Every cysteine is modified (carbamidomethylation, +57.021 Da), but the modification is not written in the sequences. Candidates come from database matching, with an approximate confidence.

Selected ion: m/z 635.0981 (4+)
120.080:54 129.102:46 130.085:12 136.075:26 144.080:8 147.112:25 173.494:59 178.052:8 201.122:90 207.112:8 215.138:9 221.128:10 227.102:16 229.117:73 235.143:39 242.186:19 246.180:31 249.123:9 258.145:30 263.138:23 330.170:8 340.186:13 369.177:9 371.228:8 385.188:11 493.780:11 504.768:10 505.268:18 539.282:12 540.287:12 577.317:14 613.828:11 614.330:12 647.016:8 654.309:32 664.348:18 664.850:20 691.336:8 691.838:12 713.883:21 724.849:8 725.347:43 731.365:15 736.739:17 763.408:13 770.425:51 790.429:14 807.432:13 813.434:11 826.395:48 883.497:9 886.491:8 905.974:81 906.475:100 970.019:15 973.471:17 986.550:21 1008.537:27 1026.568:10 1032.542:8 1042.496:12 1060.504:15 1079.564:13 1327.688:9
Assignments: no ion series assigned
Peptide call: unidentified

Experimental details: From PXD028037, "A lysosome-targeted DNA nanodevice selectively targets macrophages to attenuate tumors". Sample: Mus musculus. Digestion protease: trypsin. Peptides were fragmented with HCD and the spectra were recorded on Orbitrap Fusion Lumos.